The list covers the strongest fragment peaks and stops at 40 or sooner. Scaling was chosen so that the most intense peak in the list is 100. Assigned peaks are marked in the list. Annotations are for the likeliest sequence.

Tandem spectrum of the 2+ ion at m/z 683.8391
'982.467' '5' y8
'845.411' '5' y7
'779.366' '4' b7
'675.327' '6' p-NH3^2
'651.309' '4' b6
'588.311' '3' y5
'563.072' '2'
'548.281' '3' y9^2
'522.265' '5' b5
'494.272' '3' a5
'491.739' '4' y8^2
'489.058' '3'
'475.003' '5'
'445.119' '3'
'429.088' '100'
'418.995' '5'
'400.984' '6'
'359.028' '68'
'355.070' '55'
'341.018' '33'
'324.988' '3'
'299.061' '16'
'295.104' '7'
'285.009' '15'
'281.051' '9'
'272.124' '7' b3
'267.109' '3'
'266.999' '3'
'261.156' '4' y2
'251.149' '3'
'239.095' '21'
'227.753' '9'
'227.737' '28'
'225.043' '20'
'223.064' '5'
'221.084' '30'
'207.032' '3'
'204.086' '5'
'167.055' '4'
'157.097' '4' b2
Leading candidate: GVDLHEQAQQNK
Assignment confidence: high
Modified residues: none
Theoretical neutral mass: 1365.6637 Da
Share of listed intensity explained: 11%
Backbone bonds with an ion: 7 of 11
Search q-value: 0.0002
Precursor neutral mass: 1365.664 Da
Residues the ladder does not order: G1-V2, A8-Q10, N11-K12

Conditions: Proteins were cut into peptides with trypsin. The experiment used HCD for fragmentation.